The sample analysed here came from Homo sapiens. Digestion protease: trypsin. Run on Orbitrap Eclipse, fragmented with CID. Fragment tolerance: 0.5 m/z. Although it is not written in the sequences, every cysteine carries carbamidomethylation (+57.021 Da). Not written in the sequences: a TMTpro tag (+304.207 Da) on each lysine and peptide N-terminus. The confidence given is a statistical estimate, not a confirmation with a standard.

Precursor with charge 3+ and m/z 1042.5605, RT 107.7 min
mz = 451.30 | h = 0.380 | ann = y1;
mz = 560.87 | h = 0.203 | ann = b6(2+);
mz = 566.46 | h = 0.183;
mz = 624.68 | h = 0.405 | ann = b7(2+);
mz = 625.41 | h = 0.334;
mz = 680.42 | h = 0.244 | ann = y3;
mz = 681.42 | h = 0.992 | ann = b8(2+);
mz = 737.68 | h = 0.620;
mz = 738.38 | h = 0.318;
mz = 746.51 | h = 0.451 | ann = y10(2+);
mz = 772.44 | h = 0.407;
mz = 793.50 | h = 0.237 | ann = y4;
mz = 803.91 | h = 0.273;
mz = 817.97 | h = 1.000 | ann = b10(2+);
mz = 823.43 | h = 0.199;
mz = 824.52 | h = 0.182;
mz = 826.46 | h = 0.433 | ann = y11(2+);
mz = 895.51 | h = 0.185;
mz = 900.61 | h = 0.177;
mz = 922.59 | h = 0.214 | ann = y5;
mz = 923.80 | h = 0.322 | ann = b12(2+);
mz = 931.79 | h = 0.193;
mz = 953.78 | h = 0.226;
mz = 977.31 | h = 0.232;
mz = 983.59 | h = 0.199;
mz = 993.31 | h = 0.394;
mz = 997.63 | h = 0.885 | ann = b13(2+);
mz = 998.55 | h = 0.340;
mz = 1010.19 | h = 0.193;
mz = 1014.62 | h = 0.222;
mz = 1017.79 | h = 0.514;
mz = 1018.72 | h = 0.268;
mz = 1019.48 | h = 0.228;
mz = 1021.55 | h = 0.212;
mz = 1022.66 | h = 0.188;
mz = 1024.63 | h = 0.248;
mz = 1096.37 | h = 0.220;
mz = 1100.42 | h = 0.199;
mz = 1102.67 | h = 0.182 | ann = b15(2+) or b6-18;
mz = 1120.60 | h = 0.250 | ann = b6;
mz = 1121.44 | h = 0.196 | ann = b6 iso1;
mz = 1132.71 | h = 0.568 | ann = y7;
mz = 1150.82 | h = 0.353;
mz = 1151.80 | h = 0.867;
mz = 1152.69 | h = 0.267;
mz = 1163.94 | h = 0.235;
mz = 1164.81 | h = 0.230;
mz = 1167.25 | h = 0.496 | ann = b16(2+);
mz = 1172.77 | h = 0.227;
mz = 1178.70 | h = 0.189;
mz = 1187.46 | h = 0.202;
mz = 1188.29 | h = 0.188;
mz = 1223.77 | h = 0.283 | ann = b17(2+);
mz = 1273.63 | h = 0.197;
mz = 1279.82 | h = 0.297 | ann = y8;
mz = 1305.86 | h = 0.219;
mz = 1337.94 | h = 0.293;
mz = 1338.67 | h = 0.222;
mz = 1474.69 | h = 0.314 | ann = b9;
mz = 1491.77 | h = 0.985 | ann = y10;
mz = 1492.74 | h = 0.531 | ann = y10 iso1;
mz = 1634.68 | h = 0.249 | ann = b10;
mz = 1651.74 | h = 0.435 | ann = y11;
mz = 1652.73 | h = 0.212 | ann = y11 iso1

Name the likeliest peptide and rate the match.
EYHCLLQLLCPDFPLELTQK, probability 99%

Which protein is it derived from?
Centriolar satellite-associated tubulin polyglutamylase complex regulator 1 (CSTPP1, Q9H6J7), residues 100 to 119.

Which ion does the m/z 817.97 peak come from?
m/z 817.97, ion b10(2+), the first 10 residues (EYHCLLQLLC), charge 2+.

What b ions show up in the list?
b6, b7, b8, b9, b10, b12, b13, b16 and b17.